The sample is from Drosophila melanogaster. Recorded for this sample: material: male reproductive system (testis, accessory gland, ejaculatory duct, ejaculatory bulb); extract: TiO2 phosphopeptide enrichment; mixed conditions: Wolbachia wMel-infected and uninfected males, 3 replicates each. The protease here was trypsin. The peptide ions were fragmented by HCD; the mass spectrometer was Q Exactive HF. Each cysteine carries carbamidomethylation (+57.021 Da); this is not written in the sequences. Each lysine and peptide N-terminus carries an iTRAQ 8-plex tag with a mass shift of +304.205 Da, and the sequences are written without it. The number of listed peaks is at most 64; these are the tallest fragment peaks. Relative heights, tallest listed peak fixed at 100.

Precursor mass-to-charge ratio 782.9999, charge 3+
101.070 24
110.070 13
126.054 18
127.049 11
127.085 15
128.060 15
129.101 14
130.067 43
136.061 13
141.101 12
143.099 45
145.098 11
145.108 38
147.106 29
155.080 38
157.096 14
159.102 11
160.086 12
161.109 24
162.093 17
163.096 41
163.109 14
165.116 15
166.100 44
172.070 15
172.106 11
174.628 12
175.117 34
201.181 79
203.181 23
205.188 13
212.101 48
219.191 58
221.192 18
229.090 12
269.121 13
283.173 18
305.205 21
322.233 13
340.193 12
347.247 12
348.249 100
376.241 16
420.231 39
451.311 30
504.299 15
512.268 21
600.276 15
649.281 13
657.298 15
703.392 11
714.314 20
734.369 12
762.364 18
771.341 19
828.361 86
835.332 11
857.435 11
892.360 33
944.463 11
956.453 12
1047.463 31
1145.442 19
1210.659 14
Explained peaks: {"y1": 175.117, "y11": 835.332, "y12": 892.360, "b9": 1145.442, "b3-H3PO4": 649.281, "b4-H3PO4": 762.364, "b9-H3PO4": 1047.463}
Peptide: DCS[Phospho]LGGGGGPGGVGGGGGGGGGGM[Oxidation]R, 0.90
Chemical formula: C80[13C]7H144N32[15N]O37PS2
Calculated mass: 2345.9785 Da
Error: -0.3 ppm
Bond coverage: 4 of 24
Taxon: Drosophila melanogaster
Measured neutral mass: 2345.978 Da